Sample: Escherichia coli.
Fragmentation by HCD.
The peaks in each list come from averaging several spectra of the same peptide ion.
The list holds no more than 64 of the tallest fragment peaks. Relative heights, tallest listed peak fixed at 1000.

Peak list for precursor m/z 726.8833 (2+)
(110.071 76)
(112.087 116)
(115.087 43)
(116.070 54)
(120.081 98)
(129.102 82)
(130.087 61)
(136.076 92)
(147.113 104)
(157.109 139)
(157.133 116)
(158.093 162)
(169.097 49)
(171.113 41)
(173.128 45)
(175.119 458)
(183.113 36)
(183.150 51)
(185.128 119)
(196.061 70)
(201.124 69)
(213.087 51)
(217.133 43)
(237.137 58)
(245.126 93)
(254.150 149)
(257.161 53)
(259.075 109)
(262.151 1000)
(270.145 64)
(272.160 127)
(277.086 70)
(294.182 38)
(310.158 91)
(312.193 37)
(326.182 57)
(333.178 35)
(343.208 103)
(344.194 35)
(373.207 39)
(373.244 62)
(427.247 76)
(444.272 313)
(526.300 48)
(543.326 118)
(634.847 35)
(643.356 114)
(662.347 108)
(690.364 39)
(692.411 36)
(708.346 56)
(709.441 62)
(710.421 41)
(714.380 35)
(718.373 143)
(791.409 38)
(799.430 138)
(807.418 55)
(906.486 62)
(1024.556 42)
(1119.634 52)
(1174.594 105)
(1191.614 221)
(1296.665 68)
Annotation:
112.087 imm(R-NH3)
120.081 imm(F)
136.076 imm(Y)
157.109 y1-H2O
158.093 y1-NH3
171.113 int VA
175.119 y1
237.137 b2-NH3
245.126 y2-NH3
262.151 y2
708.346 b5
718.373 precursor-NH3(2+)
807.418 b6
906.486 b7
1174.594 b10-NH3
1191.614 b10
1296.665 y11
Best candidate: RPFY(ox)QVVVADSR
Probability correct: 99%
Also possible: -
Formula: C65H101N19O19
Calculated monoisotopic mass: 1451.7521 Da
Matched intensity: 46%
Bonds covered: 6 of 11
From protein: Small ribosomal subunit protein bS16 (rpsP, P0A7T3)
Location: 14-25